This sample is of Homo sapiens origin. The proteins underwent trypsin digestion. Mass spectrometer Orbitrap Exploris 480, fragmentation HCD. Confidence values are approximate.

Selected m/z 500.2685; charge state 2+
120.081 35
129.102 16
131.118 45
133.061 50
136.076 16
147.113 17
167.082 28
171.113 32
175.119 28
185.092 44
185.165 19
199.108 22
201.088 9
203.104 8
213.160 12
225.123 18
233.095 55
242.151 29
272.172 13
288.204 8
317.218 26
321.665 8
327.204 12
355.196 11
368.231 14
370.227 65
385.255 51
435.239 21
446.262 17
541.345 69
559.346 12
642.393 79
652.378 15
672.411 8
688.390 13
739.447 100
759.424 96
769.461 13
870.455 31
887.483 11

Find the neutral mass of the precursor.
998.522 Da = 2 × (m/z − 1.00728).

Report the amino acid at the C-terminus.
R (arginine).

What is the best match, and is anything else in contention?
{"EMPTGVPLR": "near certain, 99%"}

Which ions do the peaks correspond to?
175.119,y1
233.095,a2
288.204,y2
355.196,internal PTGV
368.231,y3-NH3
370.227,y7 2+
385.255,y3
541.345,y5
642.393,y6
739.447,y7

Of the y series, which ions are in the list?
y1, y2, y3, y5, y6 and y7.

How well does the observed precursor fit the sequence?
m/z calculated: 500.2682. Resulting error: +0.5 ppm.

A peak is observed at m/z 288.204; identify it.
The m/z 288.204 peak is y2, meaning the last 2 residues (LR), charge 1+.

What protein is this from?
Diamine oxidase [copper-containing] (AOC1, P19801), residues 420 to 428.